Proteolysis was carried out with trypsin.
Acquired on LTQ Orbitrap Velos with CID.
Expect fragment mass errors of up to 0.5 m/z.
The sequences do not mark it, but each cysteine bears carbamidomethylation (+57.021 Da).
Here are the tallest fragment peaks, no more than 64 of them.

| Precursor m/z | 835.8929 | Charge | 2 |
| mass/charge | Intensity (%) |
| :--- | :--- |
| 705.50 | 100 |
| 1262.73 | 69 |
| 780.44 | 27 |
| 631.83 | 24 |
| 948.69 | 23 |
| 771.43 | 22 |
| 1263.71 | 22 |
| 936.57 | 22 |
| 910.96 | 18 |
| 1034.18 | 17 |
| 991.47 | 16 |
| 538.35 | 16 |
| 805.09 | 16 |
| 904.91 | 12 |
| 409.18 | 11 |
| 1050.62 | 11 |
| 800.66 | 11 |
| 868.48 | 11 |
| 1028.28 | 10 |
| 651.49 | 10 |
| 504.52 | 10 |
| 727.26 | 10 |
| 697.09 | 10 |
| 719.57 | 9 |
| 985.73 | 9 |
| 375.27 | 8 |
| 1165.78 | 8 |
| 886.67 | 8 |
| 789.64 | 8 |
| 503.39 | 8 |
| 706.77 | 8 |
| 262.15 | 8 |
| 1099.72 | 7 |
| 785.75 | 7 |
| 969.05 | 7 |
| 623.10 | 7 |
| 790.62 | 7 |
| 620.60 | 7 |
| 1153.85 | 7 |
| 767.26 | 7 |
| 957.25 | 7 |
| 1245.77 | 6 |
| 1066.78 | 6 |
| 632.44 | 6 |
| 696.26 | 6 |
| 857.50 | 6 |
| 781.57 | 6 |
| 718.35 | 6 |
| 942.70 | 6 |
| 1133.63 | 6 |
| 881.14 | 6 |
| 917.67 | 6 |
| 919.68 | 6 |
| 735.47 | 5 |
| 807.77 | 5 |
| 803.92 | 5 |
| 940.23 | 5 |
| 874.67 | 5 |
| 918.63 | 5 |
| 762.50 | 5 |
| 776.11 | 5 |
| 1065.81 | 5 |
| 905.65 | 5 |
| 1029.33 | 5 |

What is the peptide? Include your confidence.
FNFPDNGVELYAER, confident

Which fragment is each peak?
mz,ion
375.27,y3
538.35,y4
651.49,y5
780.44,y6
936.57,y8
1050.62,y9
1165.78,y10
1262.73,y11
631.83,y11^2
705.50,y12^2
262.15,b2
409.18,b3
735.47,b6
1133.63,b10
718.35,b6-NH3
781.57,y6 isotope
1263.71,y11 isotope

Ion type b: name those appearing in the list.
b2, b3, b6 and b10.

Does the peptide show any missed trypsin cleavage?
No missed sites.

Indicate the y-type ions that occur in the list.
y3, y4, y5, y6, y8, y9, y10, y11 and y12.

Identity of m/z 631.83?
m/z: 631.83 | Ion: y11^2 | Description: the last 11 residues (PDNGVELYAER), charge 2+